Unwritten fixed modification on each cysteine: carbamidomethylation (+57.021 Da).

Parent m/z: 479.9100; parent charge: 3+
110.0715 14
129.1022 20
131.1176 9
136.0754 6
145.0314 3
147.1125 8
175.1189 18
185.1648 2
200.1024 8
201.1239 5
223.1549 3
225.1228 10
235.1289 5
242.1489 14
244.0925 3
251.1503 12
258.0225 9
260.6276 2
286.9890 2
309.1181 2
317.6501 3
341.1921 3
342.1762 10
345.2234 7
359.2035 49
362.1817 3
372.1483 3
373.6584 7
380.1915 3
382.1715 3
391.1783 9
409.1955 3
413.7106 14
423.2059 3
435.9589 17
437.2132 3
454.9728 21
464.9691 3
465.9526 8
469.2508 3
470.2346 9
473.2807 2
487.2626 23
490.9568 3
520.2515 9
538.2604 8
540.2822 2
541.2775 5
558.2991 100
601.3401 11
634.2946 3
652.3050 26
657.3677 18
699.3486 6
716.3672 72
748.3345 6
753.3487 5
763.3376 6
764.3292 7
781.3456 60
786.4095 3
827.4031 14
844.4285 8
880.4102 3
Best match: HLEGTNEVAQPSR (very high, 99%)
Mods: none | Protein match: E3 ubiquitin-protein ligase Topors (TOPORS, Q9NS56) | Protein positions: 802-814 | Protein's organism: Homo sapiens | Neutral mass: 1436.708 Da | Order not shown by the fragments: H1-L2, P11-S12
Fragment ions: 175.1189 y1, 359.2035 y3, 487.2626 y4, 558.2991 y5, 657.3677 y6, 786.4095 y7, 251.1503 b2, 380.1915 b3, 437.2132 b4, 538.2604 b5, 652.3050 b6, 781.3456 b7, 391.1783 b7^2, 880.4102 b8, 341.1921 y3-18, 342.1762 y3-17, 469.2508 y4-18, 470.2346 y4-17, 235.1289 y4-18^2, 541.2775 y5-17, 362.1817 b3-18, 520.2515 b5-18, 260.6276 b5-18^2, 634.2946 b6-18, 317.6501 b6-18^2, 763.3376 b7-18, 382.1715 b7-18^2, 223.1549 a2, 753.3487 a7, 200.1024 internal-AQ, 244.0925 internal-NE, 110.0715 imm(H)

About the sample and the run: Sample: Homo sapiens. Peptides were generated by digestion with trypsin. The data were collected using HCD fragmentation.